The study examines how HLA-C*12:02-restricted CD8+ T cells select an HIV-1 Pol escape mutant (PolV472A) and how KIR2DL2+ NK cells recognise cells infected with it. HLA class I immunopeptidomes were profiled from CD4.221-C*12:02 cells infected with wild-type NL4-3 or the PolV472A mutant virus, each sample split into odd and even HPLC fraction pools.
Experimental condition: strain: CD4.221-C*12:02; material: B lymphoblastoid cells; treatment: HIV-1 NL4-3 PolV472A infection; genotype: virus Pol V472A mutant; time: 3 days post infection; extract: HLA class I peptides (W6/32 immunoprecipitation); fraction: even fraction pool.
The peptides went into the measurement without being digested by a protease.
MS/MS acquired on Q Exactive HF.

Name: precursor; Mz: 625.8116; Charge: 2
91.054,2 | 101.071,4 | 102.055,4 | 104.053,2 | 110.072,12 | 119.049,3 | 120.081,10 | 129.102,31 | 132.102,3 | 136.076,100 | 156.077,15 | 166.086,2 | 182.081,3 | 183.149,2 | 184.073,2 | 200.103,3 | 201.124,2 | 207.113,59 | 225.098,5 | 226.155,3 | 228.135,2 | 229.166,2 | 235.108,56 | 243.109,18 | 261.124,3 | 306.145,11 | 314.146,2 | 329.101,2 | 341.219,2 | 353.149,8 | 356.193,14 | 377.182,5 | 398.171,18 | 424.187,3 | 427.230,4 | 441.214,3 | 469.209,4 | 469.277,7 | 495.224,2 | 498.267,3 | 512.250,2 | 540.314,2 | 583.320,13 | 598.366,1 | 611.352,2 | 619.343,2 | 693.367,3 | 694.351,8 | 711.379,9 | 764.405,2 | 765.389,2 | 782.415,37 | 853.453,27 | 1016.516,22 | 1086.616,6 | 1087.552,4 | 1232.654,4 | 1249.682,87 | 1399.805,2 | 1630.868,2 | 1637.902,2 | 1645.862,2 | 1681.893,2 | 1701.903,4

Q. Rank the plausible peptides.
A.
#1 YAYAAQNLLSH [confident, 99%]

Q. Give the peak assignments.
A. 136.076 -> Imm-Y, 207.113 -> a2, 235.108 -> b2, 782.415 -> y7, 853.453 -> y8, 1016.516 -> y9, 398.171 -> b3, 243.109 -> y2, 156.077 -> y1, 356.193 -> y3, 583.320 -> y5, 110.072 -> Imm-H, 306.145 -> internal AYA, 711.379 -> y6, 694.351 -> y6-NH3, 469.277 -> y4, 377.182 -> internal AYAA, 225.098 -> y2-H2O, 1087.552 -> y10, 427.230 -> y8²⁺, 469.209 -> b4, 101.071 -> Imm-Q, 693.367 -> y6-H2O, 441.214 -> a4, 200.103 -> internal AQ, 765.389 -> y7-NH3, 228.135 -> internal NL, 314.146 -> internal AQN, 341.219 -> internal NLL, 764.405 -> y7-H2O, 201.124 -> internal LS

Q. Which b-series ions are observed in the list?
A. b2, b3 and b4.

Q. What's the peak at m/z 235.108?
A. m/z 235.108, ion b2, the first 2 residues (YA), charge 1+.

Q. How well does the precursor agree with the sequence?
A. Theoretical m/z = 625.8118, thus error = -0.4 ppm.